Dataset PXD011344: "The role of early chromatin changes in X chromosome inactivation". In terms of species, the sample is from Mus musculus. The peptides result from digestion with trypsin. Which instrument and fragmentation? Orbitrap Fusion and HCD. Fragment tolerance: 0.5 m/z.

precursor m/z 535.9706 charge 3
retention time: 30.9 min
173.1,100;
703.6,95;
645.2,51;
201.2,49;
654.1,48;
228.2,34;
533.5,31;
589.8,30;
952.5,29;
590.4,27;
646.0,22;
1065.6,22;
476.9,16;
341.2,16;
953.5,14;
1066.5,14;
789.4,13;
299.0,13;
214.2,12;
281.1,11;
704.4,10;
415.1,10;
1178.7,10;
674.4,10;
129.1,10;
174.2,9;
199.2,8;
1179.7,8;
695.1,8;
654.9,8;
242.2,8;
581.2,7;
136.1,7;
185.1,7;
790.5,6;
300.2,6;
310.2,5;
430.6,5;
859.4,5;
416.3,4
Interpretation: SIVQIIYDENRKK
Est. probability: 50%
Runners-up: SLVQIIYDENRKK - 50%
I/L variants: identical fragment masses.
Assigned peaks (first sequence):
129.1: y1-H2O+
136.1: Y immonium
173.1: a2+
201.2: b2+
300.2: b3+
476.9: y7++
533.5: y8++
589.8: y9++
654.1: y10++
674.4: y5+
703.6: y11++
789.4: y6+
790.5: y6+ M+1
952.5: y7+
953.5: y7+ M+1
1065.6: y8+
1066.5: y8+ M+1
1178.7: y9+
1179.7: y9+ M+1